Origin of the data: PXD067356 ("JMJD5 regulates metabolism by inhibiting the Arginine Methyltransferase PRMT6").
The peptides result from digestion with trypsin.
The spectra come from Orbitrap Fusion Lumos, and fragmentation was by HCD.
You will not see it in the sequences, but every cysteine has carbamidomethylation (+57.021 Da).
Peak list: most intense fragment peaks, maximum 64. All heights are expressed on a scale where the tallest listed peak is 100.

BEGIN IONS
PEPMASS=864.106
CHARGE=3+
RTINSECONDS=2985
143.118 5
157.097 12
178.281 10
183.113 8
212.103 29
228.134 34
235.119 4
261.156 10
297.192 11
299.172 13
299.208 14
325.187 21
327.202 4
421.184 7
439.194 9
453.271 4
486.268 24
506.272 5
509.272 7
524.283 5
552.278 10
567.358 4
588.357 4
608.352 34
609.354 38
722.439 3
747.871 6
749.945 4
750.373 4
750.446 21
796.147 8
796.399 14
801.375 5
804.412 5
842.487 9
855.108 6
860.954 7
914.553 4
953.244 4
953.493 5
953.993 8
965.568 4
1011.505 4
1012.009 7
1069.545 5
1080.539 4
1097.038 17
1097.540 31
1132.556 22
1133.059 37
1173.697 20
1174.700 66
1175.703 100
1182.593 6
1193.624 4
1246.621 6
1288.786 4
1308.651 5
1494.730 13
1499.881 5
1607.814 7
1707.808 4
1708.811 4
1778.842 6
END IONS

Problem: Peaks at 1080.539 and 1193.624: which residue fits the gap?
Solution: Delta = 113.085; match: leucine or isoleucine (L/I) (residue mass 113.084).

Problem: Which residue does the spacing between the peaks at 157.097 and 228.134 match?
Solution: The observed gap, 71.037, agrees with the residue mass of alanine (A), 71.037.

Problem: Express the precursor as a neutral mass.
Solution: 2589.296 Da, which is the difference m/z − 1.00728 multiplied by 3.

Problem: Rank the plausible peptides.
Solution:
1) VGAVAGNDWLIWDITRSSYPQNK: 0.99

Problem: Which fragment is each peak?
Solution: 157.10 b2; 228.13 b3; 261.16 y2; 299.17 GAVA internal; 299.21 a4; 327.20 b4; 486.27 y4; 552.28 b7-17; 747.87 y12^2; 804.41 y13^2; 860.95 y14^2; 953.99 y15^2; 1011.51 y16^2; 1012.01 y16^2 13C; 1080.54 y9; 1097.04 y18^2; 1097.54 y18^2 13C; 1132.56 y19^2; 1133.06 y19^2 13C; 1193.62 y10; 1308.65 y11; 1494.73 y12; 1607.81 y13

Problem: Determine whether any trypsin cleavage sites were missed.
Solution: 1 (after R16).